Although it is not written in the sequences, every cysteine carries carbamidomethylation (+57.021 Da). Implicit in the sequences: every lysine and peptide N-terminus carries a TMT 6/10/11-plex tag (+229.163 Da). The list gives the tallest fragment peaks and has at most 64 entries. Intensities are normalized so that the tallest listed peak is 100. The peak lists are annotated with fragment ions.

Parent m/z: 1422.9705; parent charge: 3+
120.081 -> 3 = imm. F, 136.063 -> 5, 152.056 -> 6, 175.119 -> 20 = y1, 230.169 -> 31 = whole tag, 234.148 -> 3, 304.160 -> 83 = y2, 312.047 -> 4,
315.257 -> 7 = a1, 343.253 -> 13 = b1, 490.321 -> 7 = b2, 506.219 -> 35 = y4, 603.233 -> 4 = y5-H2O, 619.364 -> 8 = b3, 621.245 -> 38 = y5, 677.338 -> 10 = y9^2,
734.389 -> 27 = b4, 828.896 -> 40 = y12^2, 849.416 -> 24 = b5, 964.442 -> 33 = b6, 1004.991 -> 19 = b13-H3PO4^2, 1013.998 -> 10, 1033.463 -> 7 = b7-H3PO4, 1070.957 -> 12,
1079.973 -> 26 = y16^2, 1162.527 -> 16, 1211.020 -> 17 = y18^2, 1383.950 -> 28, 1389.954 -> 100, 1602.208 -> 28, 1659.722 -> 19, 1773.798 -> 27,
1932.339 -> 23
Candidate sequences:
#1 LFEDDDS(+79.97)NEKLFDEEEDSSEKLFDDSDER isolated at M+2: 0.85
#2 LFEDDDS(+79.97)N(+0.98)EKLFDEEEDSSEKLFDDSDER isolated at M+1: 0.05
Molecular formula: C170[13C]12H274N38[15N]3O74P | Theoretical neutral mass: 4263.8989 Da | Share of listed intensity explained: 62% | Protein match: 17S U2 SnRNP complex component HTATSF1 (HTATSF1, O43719) | Position in protein: 696-724 | Species: Homo sapiens

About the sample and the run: The sample was taken from Homo sapiens. Sample details: strain: NCI-H1155; material: cells; health: lung cancer cell line; dose: 1 µM; time: 3 h; extract: IMAC phosphopeptide enrichment; tmt channels: DMSO vehicle, foretinib, cabozantinib (duplicates each). Proteins were proteolysed with trypsin. The instrument used was Q Exactive.